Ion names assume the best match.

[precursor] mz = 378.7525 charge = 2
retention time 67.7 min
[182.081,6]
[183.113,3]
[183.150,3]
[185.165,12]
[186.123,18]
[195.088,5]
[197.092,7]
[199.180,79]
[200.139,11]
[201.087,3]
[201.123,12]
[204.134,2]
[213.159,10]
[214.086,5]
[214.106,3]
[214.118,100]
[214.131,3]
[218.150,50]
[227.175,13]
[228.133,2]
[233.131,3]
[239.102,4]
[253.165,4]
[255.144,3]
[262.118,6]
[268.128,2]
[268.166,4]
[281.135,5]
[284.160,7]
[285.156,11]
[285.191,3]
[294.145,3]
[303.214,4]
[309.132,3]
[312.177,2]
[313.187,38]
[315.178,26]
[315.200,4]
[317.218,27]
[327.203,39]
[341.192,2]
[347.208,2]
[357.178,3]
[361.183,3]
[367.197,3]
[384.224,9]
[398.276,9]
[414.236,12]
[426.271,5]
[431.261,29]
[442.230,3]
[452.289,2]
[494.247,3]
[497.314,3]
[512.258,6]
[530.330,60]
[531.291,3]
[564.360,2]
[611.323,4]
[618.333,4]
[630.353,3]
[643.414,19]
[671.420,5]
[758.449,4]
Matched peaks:
- y2, 218.15
- y3, 317.22
- y4, 431.26
- y5, 530.33
- y6, 643.41
- b2, 227.18
- y2-H2O, 200.14
- y2-NH3, 201.12
- y4-NH3, 414.24
- a2, 199.18
- int IV-CO, 185.17
- int VN-CO, 186.12
- int IV, 213.16
- int VN, 214.12
- int NVA, 285.16
- int VNV, 313.19
- int IVN, 327.20
- int VNVA, 384.22
- int IVNV, 426.27
Best match: IIVNVAK
Estimated confidence: secure, 99%
Alternatives: none close
Modified residues: none
Calculated monoisotopic mass: 755.4905 Da
Mass error: -0.1 ppm
Source protein: Glycerol-3-phosphate dehydrogenase [NAD(P)+] (gpsA, Q8KG76)
Position in protein: 99-105
Precursor neutral mass: 755.490 Da
Order not fixed by the main ion series: A6-K7
Probable second peptide in the scan: GGFM[Oxidation]IVGGGHGK, 3+, precursor 378.19. Ions: y2 204.13, b3 262.12, y3 341.19, y6 512.26, y7 611.32

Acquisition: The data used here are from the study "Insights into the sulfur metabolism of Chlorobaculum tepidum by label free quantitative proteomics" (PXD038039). organism=Chlorobaculum tepidum TLS. The sample: material: whole cell lysate; time: 40 hours post incubation. The proteins were cleaved with trypsin. Fragmented using HCD.